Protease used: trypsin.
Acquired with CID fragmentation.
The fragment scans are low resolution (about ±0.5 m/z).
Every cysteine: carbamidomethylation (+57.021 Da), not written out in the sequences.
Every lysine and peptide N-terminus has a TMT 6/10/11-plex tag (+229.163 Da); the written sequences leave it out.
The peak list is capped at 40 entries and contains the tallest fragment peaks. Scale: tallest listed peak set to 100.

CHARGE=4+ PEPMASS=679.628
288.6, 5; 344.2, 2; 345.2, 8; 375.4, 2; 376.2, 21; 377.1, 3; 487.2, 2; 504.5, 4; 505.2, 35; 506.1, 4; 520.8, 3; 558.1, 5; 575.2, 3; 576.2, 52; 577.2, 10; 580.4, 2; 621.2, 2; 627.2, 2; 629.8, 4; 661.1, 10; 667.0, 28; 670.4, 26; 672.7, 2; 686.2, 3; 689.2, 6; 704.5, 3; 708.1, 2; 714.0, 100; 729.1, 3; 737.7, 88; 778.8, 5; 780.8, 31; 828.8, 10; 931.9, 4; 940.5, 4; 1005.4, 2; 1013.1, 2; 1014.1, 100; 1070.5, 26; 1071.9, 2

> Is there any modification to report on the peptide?
No, none.

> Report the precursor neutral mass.
The neutral mass is 2714.483 Da, from (m/z − 1.00728) × 4.

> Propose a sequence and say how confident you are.
#1 VCLVQGTAEALNAVHSFIAEK 99%

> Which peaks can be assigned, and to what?
288.6: y3++
345.2: y4++
376.2: y1
377.1: y1 13C
505.2: y2
506.1: y2 13C
576.2: y3
577.2: y3 13C
580.4: y8++
686.2: b11++
689.2: y4
778.8: b13++
828.8: b14++
940.5: b16++
1014.1: b17++
1070.5: b18++

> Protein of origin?
RNA-binding protein Nova-2 (Nova2, A0A1W2P872), residues 82 to 102.